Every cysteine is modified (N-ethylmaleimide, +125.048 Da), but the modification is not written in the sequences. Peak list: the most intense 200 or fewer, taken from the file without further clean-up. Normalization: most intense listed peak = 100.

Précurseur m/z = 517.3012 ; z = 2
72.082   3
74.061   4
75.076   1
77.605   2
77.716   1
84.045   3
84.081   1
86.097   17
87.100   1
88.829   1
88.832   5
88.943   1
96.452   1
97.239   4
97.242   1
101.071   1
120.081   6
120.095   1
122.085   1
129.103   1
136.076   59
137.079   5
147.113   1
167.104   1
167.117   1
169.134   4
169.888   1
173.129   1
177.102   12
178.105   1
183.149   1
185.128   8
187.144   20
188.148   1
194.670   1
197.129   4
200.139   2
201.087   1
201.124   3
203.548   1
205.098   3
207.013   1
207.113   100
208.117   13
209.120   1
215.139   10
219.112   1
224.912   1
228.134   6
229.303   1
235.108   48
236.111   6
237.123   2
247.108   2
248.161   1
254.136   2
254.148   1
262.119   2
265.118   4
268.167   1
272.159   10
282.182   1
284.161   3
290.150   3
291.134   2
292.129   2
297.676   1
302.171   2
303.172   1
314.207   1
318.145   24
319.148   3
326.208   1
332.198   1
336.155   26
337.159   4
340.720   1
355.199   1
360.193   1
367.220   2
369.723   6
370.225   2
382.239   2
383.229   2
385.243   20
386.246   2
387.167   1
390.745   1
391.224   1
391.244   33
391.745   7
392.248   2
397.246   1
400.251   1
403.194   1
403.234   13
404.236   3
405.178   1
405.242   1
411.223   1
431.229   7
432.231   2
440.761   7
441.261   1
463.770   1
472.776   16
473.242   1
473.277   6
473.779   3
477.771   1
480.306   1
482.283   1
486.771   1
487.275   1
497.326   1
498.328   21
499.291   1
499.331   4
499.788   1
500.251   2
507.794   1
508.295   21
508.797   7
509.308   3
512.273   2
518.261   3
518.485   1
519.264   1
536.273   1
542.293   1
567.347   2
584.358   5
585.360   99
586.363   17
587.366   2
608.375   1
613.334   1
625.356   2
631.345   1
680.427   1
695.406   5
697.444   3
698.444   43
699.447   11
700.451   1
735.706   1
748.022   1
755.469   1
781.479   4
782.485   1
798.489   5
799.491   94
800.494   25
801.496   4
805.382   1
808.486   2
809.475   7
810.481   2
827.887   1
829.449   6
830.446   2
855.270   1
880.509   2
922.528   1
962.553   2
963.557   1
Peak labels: imm. T (74.061), imm. L/I (86.097), imm. L/I iso1 (87.100), imm. Y (136.076), imm. Y iso1 (137.079), y1-H2O (167.117), LS-CO internal (173.129), y1 (185.128), TL-CO internal (187.144), TL-CO internal iso1 (188.148), TL-H2O internal (197.129), LS internal (201.124), a2 (207.113), a2 iso1 (208.117), a2 iso2 (209.120), TL internal (215.139), b2 (235.108), b2 iso1 (236.111), YT-CO internal (237.123), YT-H2O internal (247.108), y2-H2O (254.148), YT internal (265.118), y2 (272.159), TLS-H2O internal (284.161), TLS internal (302.171), TLS internal iso1 (303.172), LSI internal (314.207), b3-H2O (318.145), b3-H2O iso1 (319.148), b3 (336.155), b3 iso1 (337.159), y6-H2O++ (340.720), y3 (385.243), y3 iso1 (386.246), y7-H2O++ (391.244), y7-H2O++ iso1 (391.745), y7-H2O++ iso2 (392.248), y7++ (400.251), b4-H2O (431.229), b4-H2O iso1 (432.231), y8-H2O++ (472.776), y8-H2O++ iso1 (473.277), y8-H2O++ iso2 (473.779), y4 (498.328), y4 iso1 (499.331), prec-H2O++ (508.295), prec-H2O++ iso1 (508.797), b5 (536.273), y5-H2O (567.347), y5 (585.360), y5 iso1 (586.363), y5 iso2 (587.366), b6-H2O (631.345), y6-H2O (680.427), y6 (698.444), y6 iso1 (699.447), y6 iso2 (700.451), y7-H2O (781.479), y7-H2O iso1 (782.485), y7 (799.491), y7 iso1 (800.494), y7 iso2 (801.496), y8 (962.553), y8 iso1 (963.557)
Leading candidate: AYTLSILSR[+10.0083], 99%
Molecular formula: C40[13C]6H78N8[15N]4O14 | Precursor mass error: +3.4 ppm | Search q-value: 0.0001 | Observed mass: 1032.588 Da | Order not shown by the fragments: none

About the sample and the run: Source species: Drosophila melanogaster. Sample details: strain: S2R+; material: cells; silac mix: Hakai knockdown (heavy) vs lacZ control knockdown (light), forward. Proteins were proteolysed with trypsin. Recorded with HCD fragmentation (instrument: Q Exactive Plus).